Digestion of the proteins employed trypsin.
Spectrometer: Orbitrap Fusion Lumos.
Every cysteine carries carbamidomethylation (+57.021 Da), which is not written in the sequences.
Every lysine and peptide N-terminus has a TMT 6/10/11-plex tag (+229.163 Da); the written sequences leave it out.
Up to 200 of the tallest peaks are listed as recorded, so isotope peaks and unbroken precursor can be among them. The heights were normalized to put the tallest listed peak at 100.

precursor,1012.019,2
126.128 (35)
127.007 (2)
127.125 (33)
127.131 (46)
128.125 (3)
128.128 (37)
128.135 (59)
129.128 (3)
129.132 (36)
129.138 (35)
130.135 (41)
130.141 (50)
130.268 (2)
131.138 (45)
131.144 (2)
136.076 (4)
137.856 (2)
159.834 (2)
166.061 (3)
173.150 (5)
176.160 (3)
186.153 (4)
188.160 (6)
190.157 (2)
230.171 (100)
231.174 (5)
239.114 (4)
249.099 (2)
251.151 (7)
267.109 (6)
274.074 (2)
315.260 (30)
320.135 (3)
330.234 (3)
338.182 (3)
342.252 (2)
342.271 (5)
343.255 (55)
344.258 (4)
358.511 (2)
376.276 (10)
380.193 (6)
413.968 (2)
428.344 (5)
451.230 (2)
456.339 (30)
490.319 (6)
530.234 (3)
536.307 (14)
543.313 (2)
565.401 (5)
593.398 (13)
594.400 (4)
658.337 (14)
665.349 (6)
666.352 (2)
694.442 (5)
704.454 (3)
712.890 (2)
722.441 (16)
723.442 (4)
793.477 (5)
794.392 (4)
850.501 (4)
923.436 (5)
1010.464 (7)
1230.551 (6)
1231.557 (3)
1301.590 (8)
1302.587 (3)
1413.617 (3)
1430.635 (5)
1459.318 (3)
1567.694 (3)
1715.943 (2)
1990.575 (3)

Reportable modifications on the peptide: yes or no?
None.

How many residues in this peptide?
The peptide has 13 residues.

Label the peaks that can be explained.
reporter ion 126.13; reporter ion 127.13; reporter ion 127.13; reporter ion 128.13; reporter ion 128.13; reporter ion 128.14; reporter ion 129.13; reporter ion 129.13; reporter ion 129.14; reporter ion 130.14; reporter ion 130.14; reporter ion 131.14; reporter ion 131.14; immonium Y 136.08; tag ion 230.17; tag ion isotope 231.17; int. HE-CO 239.11; int. HE-H2O 249.10; int. IH 251.15; int. HE 267.11; a1 315.26; b1 343.26; b1 isotope 344.26; y1 376.28; int. IHE 380.19; a2 428.34; int. IHEA 451.23; b2 456.34; y2 536.31; a3 565.40; b3 593.40; b3 isotope 594.40; y3 665.35; y3 isotope 666.35; a4 694.44; b4 722.44; b4 isotope 723.44; b5 793.48; y4 794.39; b6 850.50; y5 923.44; y8 1230.55; y8 isotope 1231.56; y9 1301.59; y9 isotope 1302.59; y10-NH3 1413.62; y10 1430.64; y11 1567.69

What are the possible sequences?
1) IIHEAGYSEEECK	secure, 99%

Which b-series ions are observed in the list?
b1, b2, b3, b4, b5 and b6.

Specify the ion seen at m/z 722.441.
The peak at m/z 722.441 belongs to b4, i.e. the first 4 residues (IIHE), charge 1+.